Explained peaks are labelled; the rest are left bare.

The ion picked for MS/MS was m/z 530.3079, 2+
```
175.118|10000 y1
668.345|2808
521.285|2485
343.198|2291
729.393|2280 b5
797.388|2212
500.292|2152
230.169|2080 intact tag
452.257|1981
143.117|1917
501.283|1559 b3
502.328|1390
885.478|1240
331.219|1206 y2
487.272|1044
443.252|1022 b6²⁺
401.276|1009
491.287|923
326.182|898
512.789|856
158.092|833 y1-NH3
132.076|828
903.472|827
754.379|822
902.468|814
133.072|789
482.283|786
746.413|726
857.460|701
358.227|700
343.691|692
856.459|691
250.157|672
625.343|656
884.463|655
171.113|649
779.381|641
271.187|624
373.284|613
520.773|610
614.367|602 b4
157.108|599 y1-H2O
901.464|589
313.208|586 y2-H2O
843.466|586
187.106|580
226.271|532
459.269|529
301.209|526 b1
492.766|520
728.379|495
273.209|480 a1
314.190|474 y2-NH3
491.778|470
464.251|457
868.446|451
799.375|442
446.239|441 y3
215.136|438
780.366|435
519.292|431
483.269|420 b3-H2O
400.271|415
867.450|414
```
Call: [TMT6plex]-AAELDRR
Certainty: 0.90
Modified residues: a TMT 6/10/11-plex tag on the N-terminus | Monoisotopic mass: 1058.6035 Da | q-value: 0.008 | Protein: Secretory carrier-associated membrane protein 1 (SCAMP1, O15126) | Location: 98-104 | Taxon: Homo sapiens

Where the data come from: Sampled organism(s): Homo sapiens. Recorded for this sample: strain: SaOS-2; material: osteosarcoma cells; tmt mix: MST4 overexpression and empty vector control, three replicates each. Enzymatic digestion was performed using trypsin. Instrument = Orbitrap Fusion; fragmentation = HCD.